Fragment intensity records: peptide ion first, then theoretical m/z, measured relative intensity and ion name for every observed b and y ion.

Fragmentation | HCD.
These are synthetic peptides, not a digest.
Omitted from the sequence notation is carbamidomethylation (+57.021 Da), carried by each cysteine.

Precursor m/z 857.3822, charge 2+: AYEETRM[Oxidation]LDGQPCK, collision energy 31
[147.113, 6] y1+
[235.108, 7] b2+
[307.143, 13] y2+
[364.150, 1] b3+
[404.196, 100] y3+
[563.248, 2] b9++
[589.276, 29] y5+
[611.289, 4] y10++
[675.811, 2] y11++
[704.303, 5] y6+
[740.332, 2] y12++
[750.342, 4] b6+
[817.387, 10] y7+
[964.423, 1] y8+
[1010.461, 4] b8+
[1120.524, 1] y9+
[1125.488, 18] b9+
[1182.510, 4] b10+
[1310.568, 34] b11+

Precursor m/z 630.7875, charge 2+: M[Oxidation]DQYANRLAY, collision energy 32
[182.081, 31] y1+
[253.118, 14] y2+
[263.070, 34] b2+
[391.128, 46] b3+
[448.190, 29] b7++
[504.732, 10] b8++
[522.303, 10] y4+
[540.251, 3] b9++
[554.192, 7] b4+
[636.346, 38] y5+
[707.383, 97] y6+
[870.447, 100] y7+
[895.373, 12] b7+
[998.505, 41] y8+
[1008.457, 6] b8+
[1079.494, 6] b9+
[1113.532, 20] y9+

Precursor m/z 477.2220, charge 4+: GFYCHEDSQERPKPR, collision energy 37
[175.119, 13] y1+
[205.097, 9] b2+
[272.172, 10] y2+
[327.214, 13] y5++
[391.735, 5] y6++
[455.764, 3] y7++
[460.232, 77] y11+++
[497.319, 23] y4+
[499.281, 68] y8++
[513.576, 41] y12+++
[556.794, 45] y9++
[567.930, 14] y13+++
[621.315, 100] y10++
[653.421, 2] y5+
[689.845, 88] y11++
[769.860, 19] y12++

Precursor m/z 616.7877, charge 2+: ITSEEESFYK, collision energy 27
[147.113, 4] y1+
[215.139, 49] b2+
[310.176, 6] y2+
[431.214, 1] b4+
[457.245, 3] y3+
[509.722, 4] y8++
[544.277, 8] y4+
[560.256, 8] b5+
[673.319, 8] y5+
[802.362, 17] y6+
[931.404, 12] y7+
[1018.436, 100] y8+
[1119.484, 39] y9+